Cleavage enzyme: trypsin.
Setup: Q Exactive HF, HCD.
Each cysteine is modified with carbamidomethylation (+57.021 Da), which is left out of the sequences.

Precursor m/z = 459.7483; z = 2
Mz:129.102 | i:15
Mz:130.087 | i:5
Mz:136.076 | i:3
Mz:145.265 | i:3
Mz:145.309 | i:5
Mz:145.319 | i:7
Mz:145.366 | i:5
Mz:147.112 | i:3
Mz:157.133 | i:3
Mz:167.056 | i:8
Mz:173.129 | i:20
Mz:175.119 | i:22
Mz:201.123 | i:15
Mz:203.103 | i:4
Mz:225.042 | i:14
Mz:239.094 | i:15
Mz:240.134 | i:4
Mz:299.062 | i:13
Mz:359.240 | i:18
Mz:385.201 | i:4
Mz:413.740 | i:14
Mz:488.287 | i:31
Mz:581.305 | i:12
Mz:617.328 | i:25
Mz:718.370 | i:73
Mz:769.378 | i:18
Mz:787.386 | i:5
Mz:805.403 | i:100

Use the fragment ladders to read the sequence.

The uncharged mass of the precursor at m/z 459.7483 (2+) is 917.482 Da.

y series from the C-terminal end, starting value H2O + H+ (19.018):
y1 175.119: +156.101 = R
y3 359.240: +184.121 = tentatively A + L/I, order unknown
y4 488.287: +129.047 = E
y5 617.328: +129.041 = E
y6 718.370: +101.042 = T
y7 805.403: +87.033 = S
From the final y ion to the whole peptide (MH+): 113.09 = L/I

Result: LSTEE<gap 184.121>R, incomplete where a mass is shown. Leu and Ile weigh the same, so both are written L.

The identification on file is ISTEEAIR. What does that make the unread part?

AI weighs 184.121, for the gap of 184.121.
Peptide mass: 917.482 Da (calculated).

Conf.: 99%
Fragment assignments: 173.13 [a2]; 175.12 [y1]; 201.12 [b2]; 359.24 [y3]; 488.29 [y4]; 617.33 [y5]; 718.37 [y6]; 787.39 [y7-H2O]; 805.40 [y7]